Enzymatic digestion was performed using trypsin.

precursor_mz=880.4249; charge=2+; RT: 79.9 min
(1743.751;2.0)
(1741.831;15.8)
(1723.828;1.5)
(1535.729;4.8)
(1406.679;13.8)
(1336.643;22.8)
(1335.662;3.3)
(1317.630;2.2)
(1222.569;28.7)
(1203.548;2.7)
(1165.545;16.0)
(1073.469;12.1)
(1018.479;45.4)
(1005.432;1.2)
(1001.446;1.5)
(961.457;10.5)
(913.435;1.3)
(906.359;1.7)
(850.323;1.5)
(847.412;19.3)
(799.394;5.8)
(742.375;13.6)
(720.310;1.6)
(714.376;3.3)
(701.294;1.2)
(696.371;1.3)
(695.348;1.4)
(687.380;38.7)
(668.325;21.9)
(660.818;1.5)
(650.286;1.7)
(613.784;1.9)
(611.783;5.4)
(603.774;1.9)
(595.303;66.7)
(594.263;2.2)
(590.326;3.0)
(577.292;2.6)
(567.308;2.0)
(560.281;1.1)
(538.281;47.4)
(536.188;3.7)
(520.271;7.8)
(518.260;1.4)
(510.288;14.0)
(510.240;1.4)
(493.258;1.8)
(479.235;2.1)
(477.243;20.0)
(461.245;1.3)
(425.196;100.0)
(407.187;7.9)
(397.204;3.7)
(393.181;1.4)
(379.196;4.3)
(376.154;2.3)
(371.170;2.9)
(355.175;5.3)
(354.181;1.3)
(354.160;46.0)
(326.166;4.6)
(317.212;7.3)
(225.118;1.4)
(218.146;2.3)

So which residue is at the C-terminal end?
Residue: lysine (K).

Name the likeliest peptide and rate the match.
* (pyro)-QLEALGFGNC(cam)PIC(cam)VAK, confident, 99%

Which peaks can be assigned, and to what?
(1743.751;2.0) [unknown]
(1741.831;15.8) [unknown]
(1723.828;1.5) [unknown]
(1535.729;4.8) [y14]
(1406.679;13.8) [y13]
(1336.643;22.8) [unknown]
(1335.662;3.3) [y12]
(1317.630;2.2) [unknown]
(1222.569;28.7) [y11]
(1203.548;2.7) [unknown]
(1165.545;16.0) [y10]
(1073.469;12.1) [b10]
(1018.479;45.4) [y9]
(1005.432;1.2) [unknown]
(1001.446;1.5) [y9-NH3]
(961.457;10.5) [y8]
(913.435;1.3) [b9]
(906.359;1.7) [unknown]
(850.323;1.5) [unknown]
(847.412;19.3) [y7]
(799.394;5.8) [b8]
(742.375;13.6) [b7]
(720.310;1.6) [unknown]
(714.376;3.3) [a7]
(701.294;1.2) [unknown]
(696.371;1.3) [unknown]
(695.348;1.4) [y13-NH3++]
(687.380;38.7) [y6]
(668.325;21.9) [y12++]
(660.818;1.5) [unknown]
(650.286;1.7) [unknown]
(613.784;1.9) [unknown]
(611.783;5.4) [y11++]
(603.774;1.9) [unknown]
(595.303;66.7) [b6]
(594.263;2.2) [unknown]
(590.326;3.0) [y5]
(577.292;2.6) [b6-H2O]
(567.308;2.0) [a6]
(560.281;1.1) [unknown]
(538.281;47.4) [b5]
(536.188;3.7) [unknown]
(520.271;7.8) [b5-H2O]
(518.260;1.4) [unknown]
(510.288;14.0) [a5]
(510.240;1.4) [unknown]
(493.258;1.8) [unknown]
(479.235;2.1) [unknown]
(477.243;20.0) [y4]
(461.245;1.3) [unknown]
(425.196;100.0) [b4]
(407.187;7.9) [b4-H2O]
(397.204;3.7) [a4]
(393.181;1.4) [unknown]
(379.196;4.3) [unknown]
(376.154;2.3) [unknown]
(371.170;2.9) [int(C(cam)PI)]
(355.175;5.3) [unknown]
(354.181;1.3) [unknown]
(354.160;46.0) [b3]
(326.166;4.6) [a3]
(317.212;7.3) [y3]
(225.118;1.4) [b2]
(218.146;2.3) [y2]